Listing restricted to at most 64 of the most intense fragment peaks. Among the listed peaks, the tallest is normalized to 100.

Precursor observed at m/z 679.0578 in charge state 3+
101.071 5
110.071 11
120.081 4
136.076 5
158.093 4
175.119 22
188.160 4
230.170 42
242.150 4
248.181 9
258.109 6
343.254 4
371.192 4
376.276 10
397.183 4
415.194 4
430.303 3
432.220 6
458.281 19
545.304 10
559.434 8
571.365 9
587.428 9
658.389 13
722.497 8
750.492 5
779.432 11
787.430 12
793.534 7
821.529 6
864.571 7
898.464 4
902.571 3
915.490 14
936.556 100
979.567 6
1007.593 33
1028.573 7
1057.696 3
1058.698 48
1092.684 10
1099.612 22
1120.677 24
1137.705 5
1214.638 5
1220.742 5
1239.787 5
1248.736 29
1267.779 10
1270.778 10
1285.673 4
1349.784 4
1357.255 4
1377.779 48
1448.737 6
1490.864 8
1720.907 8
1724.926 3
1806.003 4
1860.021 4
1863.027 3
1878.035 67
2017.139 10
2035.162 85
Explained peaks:
ion	m/z
y1	175.12
y3	432.22
y4	545.30
y5	658.39
y6	787.43
y7	915.49
y8	1028.57
y9	1099.61
y10	1214.64
y11	1285.67
y12	1448.74
b1	587.43
b2	750.49
b3	821.53
b4	936.56
b5	1007.59
b6	1120.68
b7	1248.74
b8	1377.78
b9	1490.86
y1-NH3	158.09
y3-NH3	415.19
y7-NH3	898.46
a1	559.43
a2	722.50
a3	793.53
a6	1092.68
a7	1220.74
a8	1349.78
p	2035.16
int(LQ)	242.15
int(QE)	258.11
int(LQE)	371.19
imm. Q	101.07
imm. Y	136.08
cleaved tag	230.17
Interpretation: (+229.16)-K(+229.16)YADALQEIIQER [99%]
Chemical formula: C85[13C]8H153N21[15N]2O27; Theoretical neutral mass: 2034.1515 Da; Precursor mass error: +0.0 ppm; Matched intensity: 67%; Cleavages seen: 11 of 12; Residues whose order the peaks leave open: Q11-E12

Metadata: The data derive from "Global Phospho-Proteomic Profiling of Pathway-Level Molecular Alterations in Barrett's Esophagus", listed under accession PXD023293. In terms of species, the sample is from Homo sapiens. Digestion was done with trypsin. Source instrument: Q Exactive HF-X. Peaks come from MaxQuant's processed lists, in which most multiply charged fragments are given as 1+.